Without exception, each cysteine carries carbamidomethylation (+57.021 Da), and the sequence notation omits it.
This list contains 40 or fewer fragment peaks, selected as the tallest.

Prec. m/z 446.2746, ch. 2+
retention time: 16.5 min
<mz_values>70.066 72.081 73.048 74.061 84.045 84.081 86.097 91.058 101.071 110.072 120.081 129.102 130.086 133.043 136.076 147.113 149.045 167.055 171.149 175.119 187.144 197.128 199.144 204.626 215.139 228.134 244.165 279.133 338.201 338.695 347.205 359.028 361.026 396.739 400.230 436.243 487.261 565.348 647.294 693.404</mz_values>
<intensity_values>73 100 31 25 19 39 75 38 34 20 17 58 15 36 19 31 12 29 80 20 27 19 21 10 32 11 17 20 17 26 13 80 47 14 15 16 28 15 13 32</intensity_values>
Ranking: {"VVQVYRK": "98%"}
Modified residues: none
Precursor error: +1.0 ppm
Cleavages seen: 4 of 6
Peak identities: 72.081 is imm. V | 171.149 is a2 | 129.102 is y1-H2O | 84.081 is imm. K-NH3 | 101.071 is imm. Q | 693.404 is y5 | 147.113 is y1 | 338.695 is y5-NH3++ | 199.144 is b2 | 84.045 is imm. Q-NH3 | 136.076 is imm. Y | 130.086 is y1-NH3 | 565.348 is y4 | 396.739 is y6++ | 347.205 is y5++

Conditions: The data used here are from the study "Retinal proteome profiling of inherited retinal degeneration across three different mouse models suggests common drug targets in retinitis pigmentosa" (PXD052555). Source species: Mus musculus. Recorded for this sample: material: retina; genotype: wild type; health: healthy; time: postnatal day 38; setting: dark rearing to postnatal day 28, then cyclic light rearing for 9 days; sex: female. Cleaved with trypsin. Fragment spectra were generated by HCD and measured on Q Exactive.